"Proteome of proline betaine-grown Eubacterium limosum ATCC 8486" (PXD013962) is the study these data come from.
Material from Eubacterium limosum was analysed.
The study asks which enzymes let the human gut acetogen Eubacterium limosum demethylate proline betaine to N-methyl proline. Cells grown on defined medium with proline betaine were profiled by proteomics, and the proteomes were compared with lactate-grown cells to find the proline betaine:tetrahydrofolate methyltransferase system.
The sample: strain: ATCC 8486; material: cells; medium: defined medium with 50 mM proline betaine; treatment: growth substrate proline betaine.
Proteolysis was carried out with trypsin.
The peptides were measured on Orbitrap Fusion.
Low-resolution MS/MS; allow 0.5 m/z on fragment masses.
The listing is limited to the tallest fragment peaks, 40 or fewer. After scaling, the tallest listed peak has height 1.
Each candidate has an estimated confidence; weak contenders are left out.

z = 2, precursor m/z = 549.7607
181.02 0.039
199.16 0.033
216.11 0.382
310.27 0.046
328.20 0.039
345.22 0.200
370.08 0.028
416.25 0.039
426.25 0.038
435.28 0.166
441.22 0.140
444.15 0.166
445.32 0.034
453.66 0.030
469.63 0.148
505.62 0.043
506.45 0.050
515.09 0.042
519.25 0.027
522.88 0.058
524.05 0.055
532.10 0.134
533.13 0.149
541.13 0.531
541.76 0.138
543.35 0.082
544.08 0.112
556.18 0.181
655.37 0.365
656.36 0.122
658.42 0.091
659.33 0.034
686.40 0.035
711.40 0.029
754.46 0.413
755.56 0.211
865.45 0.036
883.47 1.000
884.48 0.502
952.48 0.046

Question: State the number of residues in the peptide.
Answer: The peptide has 9 residues.

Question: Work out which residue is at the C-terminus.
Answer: K (lysine).

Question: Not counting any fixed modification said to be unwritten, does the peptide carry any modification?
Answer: None.

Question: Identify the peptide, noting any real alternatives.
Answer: SQEVVDYMK (0.99)

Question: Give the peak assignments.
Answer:
- b2-NH3, 199.16
- b2, 216.11
- b3-NH3, 328.20
- b3, 345.22
- a4, 416.25
- b4-H2O, 426.25
- y3, 441.22
- b4, 444.15
- b4 iso1, 445.32
- y8++, 506.45
- prec-H2O++, 541.13
- b5, 543.35
- y4, 556.18
- y5, 655.37
- y5 iso1, 656.36
- b6, 658.42
- b6 iso1, 659.33
- y6, 754.46
- y6 iso1, 755.56
- y7-H2O, 865.45
- y7, 883.47
- y7 iso1, 884.48
- b8, 952.48

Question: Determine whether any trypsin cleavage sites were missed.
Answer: It has none.

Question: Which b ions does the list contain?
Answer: b2, b3, b4, b5, b6 and b8.

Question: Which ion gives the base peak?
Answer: That's y7 at m/z 883.47, in other words the last 7 residues (EVVDYMK), charge 1+.